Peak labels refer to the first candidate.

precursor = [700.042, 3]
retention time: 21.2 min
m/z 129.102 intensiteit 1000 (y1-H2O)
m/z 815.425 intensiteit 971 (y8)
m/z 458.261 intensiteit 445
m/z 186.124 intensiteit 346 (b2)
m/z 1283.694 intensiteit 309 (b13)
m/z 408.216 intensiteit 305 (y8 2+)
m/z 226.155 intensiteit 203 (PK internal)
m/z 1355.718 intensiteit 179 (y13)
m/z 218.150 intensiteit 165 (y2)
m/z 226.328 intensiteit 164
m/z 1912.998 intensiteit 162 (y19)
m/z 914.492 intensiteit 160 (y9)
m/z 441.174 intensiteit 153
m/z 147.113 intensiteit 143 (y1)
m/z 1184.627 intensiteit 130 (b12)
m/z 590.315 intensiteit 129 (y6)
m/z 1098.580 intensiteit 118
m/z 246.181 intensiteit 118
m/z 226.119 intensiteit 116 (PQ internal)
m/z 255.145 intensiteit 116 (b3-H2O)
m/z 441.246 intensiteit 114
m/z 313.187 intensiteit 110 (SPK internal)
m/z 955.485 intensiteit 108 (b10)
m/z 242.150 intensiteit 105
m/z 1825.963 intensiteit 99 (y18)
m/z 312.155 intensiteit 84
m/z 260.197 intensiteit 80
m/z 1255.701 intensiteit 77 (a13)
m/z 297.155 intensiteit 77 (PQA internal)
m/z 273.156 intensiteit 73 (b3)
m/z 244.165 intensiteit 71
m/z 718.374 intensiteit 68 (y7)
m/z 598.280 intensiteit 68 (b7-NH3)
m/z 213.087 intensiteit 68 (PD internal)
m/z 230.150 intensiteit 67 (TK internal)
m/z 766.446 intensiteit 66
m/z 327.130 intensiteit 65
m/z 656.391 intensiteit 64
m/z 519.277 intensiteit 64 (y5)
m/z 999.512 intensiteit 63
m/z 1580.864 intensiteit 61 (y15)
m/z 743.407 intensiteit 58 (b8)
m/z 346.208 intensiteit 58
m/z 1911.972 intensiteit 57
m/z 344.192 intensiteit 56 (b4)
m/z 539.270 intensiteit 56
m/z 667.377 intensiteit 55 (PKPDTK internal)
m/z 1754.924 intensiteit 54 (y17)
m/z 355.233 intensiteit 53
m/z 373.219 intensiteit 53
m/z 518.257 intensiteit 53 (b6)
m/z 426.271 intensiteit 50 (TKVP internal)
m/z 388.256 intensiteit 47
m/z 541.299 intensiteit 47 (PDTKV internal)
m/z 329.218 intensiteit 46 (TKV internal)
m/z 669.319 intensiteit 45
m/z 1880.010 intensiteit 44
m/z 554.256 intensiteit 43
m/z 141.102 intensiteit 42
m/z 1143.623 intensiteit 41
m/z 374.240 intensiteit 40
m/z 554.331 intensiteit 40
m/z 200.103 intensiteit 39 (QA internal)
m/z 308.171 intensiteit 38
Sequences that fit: {"GKSASSPKPDTKVPQATAEAK": "almost certain, 99%"}
Formula: C89H152N26O32; Calculated monoisotopic mass: 2097.1066 Da; Backbone bonds with an ion: 13 of 20; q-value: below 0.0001; Source protein: Cell cycle exit and neuronal differentiation protein 1 (Cend1, Q5FVI4); Residues: 5-25; Taxon: Rattus norvegicus; Precursor neutral mass: 2097.104 Da; Stretches of unproven order: G1-K2, P7-K8, P9-D10, T11-K12, T17-E19

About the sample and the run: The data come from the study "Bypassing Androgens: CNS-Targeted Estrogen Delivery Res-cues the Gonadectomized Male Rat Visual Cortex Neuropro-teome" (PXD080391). Taxon: Rattus norvegicus. Sample details: strain: Brown Norway; material: visual cortex; treatment: orchiectomy. The protease here was trypsin. Acquired on Orbitrap Exploris 480.